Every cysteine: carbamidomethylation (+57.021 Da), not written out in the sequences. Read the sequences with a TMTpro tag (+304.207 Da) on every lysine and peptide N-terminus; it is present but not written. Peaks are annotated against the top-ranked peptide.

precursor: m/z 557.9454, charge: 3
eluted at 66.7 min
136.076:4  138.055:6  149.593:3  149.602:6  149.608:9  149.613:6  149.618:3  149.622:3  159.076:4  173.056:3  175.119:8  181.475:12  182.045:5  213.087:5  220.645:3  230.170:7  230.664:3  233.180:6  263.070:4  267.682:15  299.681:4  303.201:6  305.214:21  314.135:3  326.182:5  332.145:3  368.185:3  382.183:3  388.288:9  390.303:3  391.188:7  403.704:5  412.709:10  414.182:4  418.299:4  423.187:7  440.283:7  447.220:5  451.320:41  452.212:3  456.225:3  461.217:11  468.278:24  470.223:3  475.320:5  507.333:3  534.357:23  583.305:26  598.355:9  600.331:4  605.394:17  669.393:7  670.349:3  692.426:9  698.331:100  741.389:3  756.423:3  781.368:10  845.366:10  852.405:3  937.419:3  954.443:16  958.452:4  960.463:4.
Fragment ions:
mz,ion
451.320,y1
598.355,y2
299.681,y2^2
669.393,y3
756.423,y4
468.278,b1
583.305,b2
698.331,b3
845.366,b4
534.357,y2-CH4SO
267.682,y2-CH4SO^2
605.394,y3-CH4SO
692.426,y4-CH4SO
781.368,b4-CH4SO
852.405,b5-CH4SO
440.283,a1
159.076,internal-AS
263.070,internal-DM(ox)
136.076,immonium Y
305.214,tag ion
Candidates, best first:
#1 YDDM(ox)ASAM(ox)K	confident, 99%
Molecular formula: C58[13C]14H116N12[15N]4O24S2 | Calculated mass: 1670.8141 Da | Bonds covered: 8 of 8 | Precursor neutral mass: 1670.814 Da | Residues whose order the peaks leave open: none

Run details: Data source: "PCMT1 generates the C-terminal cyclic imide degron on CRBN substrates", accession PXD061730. The study covers Homo sapiens and Mus musculus. Experimental condition: run type: fraction series; material: hippocampus; tmt channels: wild type and Crbn knockout mice (4 each); fraction: 4. Peptides were generated by digestion with trypsin. Spectra were acquired by HCD fragmentation; the instrument was Orbitrap Eclipse.